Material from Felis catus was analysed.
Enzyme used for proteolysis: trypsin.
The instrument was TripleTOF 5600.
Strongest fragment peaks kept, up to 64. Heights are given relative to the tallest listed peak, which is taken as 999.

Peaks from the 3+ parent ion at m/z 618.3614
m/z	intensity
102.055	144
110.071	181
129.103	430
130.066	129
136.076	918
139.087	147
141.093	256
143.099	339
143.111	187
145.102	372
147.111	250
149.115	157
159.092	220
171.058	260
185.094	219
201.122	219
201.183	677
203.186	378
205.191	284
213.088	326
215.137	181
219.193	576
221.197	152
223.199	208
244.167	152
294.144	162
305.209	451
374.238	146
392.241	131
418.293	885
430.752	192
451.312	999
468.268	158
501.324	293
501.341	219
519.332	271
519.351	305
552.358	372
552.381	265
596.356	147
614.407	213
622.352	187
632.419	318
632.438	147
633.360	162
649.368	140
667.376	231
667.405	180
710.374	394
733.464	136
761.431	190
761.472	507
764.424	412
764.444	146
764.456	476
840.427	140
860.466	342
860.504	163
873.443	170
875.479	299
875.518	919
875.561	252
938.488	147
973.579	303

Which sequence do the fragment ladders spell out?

The precursor ion (m/z 618.3614, charge 3+) has a neutral mass of 1852.062 Da.

y-ion series, C-terminus onward, starting at 19.018 (water plus a proton):
y1 451.312: +432.294 = K(+304.21)
y2 552.358: +101.046 = T
y3 667.405: +115.047 = D
y4 764.444: +97.039 = P
Mass difference, last y ion to MH+: 1088.63 = residues left unassigned

b series from the N-terminal end, starting value H+ (1.007):
b1 418.293: +417.286 = L/I with the terminal +304.21
b2 519.351: +101.058 = T
b3 632.438: +113.087 = L/I
b4 761.472: +129.034 = E
b5 875.518: +114.046 = N

Across the two ladders, b 875.518 to the complement of y 764.444: 214.11 = a gap that could be D + V, or L/I + T

Reading, N- to C-terminus: [+304.2054]-LTLEN<214.11>PDTK[+304.2054] (unresolved stretches are given as masses). L is written for L/I.

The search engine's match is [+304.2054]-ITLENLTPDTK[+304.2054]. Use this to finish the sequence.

214.11: LT, 214.132 by calculation
Its calculated mass is 1852.077 Da, and the precursor gives 1852.062.

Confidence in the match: 99%
Annotated peaks:
| m/z | ion |
|---|---|
| 451.312 | y1 |
| 875.518 | b5 |
| 418.293 | b1 |
| 761.472 | b4 |
| 552.358 | y2 |
| 519.351 | b2 |
| 501.341 | b2-H2O |
| 614.407 | b3-H2O |
| 667.405 | y3 |
| 632.438 | b3 |
| 764.444 | y4 |
| 102.055 | imm E |